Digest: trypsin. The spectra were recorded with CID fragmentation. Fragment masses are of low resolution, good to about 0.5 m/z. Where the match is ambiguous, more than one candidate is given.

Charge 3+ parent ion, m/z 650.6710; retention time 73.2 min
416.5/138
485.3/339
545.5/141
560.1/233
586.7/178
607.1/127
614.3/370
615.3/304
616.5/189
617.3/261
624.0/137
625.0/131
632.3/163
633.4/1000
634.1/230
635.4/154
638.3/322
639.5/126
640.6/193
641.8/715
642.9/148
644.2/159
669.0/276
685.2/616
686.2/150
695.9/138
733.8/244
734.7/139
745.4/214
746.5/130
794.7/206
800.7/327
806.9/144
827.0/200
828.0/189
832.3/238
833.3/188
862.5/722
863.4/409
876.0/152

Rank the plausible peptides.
{"LLAYVSDKDLFAEFYR": "very high, 99%"}

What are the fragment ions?
485.3: y3
614.3: y4
685.2: y5
832.3: y6
695.9: y11²⁺
745.4: y12²⁺
827.0: y13²⁺
862.5: y14²⁺
633.4: b11²⁺
669.0: b12²⁺
806.9: b14²⁺
560.1: b10²⁺ or b5
686.2: y5+i

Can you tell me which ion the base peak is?
The annotation at m/z 633.4 is b11²⁺, which stands for the first 11 residues (LLAYVSDKDLF), charge 2+.

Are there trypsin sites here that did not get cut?
The enzyme failed to cut after K8, giving a count of 1.

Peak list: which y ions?
y3, y4, y5, y6, y11, y12, y13 and y14.